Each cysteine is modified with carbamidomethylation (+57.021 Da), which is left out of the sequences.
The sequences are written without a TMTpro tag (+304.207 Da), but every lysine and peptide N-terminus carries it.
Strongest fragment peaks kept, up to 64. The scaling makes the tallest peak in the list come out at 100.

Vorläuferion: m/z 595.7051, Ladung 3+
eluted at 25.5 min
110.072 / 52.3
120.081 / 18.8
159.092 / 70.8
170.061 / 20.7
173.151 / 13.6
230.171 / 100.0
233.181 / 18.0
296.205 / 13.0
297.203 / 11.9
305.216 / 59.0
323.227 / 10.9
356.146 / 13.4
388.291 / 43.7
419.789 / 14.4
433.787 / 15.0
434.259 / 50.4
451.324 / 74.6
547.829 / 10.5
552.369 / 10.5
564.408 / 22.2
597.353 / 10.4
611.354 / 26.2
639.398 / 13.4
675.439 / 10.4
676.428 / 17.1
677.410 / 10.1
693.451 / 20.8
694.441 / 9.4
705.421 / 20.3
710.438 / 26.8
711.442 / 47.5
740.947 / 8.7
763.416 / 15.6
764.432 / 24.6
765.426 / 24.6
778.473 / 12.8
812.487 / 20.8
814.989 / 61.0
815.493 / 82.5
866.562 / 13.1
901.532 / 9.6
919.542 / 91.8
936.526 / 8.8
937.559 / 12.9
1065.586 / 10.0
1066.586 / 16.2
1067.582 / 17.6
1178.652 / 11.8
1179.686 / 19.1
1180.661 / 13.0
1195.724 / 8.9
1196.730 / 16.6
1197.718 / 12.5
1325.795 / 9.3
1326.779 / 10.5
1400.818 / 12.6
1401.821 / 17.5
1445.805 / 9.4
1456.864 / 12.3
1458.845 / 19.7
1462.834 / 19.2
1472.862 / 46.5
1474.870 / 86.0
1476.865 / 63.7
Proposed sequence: EKPEEIK [probable]
Modified residues: only the fixed ones
Elemental formula: C62[13C]21H140N12[15N]6O23
Calculated monoisotopic mass: 1784.0865 Da
Precursor error: +3.9 ppm
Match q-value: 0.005
Protein: Integrin beta-8 (Itgb8, Q0VBD0)
Protein positions: 745-751
Neutral mass: 1784.093 Da
Assigned peaks:
451.324  y1
564.408  y2
693.451  y3
919.542  y5
676.428  y6++
434.259  b1
866.562  b2
433.787  b2++
611.354  b5++
675.439  y3-H2O
901.532  y5-H2O
356.146  internal-PEE
305.216  whole tag

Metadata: Sample source (organism): Mus musculus. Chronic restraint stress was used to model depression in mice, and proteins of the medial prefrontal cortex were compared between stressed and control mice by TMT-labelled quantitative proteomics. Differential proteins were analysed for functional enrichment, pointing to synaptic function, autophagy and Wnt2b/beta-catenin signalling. The digest was prepared with trypsin. Measurements were performed with Orbitrap Fusion Lumos as the instrument.